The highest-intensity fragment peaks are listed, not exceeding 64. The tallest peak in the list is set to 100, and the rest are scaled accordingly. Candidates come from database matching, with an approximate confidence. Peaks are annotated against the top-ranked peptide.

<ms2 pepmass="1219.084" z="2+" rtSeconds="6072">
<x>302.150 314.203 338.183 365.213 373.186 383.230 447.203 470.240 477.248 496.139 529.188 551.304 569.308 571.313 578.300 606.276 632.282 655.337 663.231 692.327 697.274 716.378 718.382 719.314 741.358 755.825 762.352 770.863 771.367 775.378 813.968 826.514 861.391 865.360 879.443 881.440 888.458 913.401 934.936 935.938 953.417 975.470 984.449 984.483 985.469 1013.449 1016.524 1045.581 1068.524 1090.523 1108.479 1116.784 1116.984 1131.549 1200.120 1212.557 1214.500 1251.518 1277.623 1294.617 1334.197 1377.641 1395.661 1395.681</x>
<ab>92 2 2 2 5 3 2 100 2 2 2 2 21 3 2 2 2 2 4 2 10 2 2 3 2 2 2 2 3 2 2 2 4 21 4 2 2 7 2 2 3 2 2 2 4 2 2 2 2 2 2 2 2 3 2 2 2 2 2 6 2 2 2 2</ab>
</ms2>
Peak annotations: y2 +PW 302.150; y3 +A 373.186; y4 +P 470.240; y5 +V 569.308; y6 +F 716.378; y7 +Y 879.443; b3 +IVT 314.203; b8 775.378; b9 +L 888.458; b10 +Q 1016.524; b11 +D 1131.549; b12 +Y 1294.617; b13 +T 1395.661; b4-H2O 383.230; b13-H2O 1377.641
Peptide call: IVTSASTDLQDYTYYFVPAPW
Estimated confidence: 0.99
Chemical formula: C116H161N23O35
Calculated mass: 2436.1525 Da
Explained intensity: 65%
Cleavages seen: 13 of 20
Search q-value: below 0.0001
Protein: AP-2 complex subunit alpha-2 (AP2A2, O94973)
Protein positions: 236-256
Taxon: Homo sapiens
Residues whose order the peaks leave open: I1-T3, S4-D8, P20-W21

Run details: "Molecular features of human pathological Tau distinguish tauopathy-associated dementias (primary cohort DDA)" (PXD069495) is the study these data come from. The sample material stems from Homo sapiens. Experimental condition: material: cerebral cortex; clinical group: chronic traumatic encephalopathy; extract: sarkosyl-insoluble fraction. The peptides result from digestion with trypsin. What were the spectra measured on? timsTOF Pro.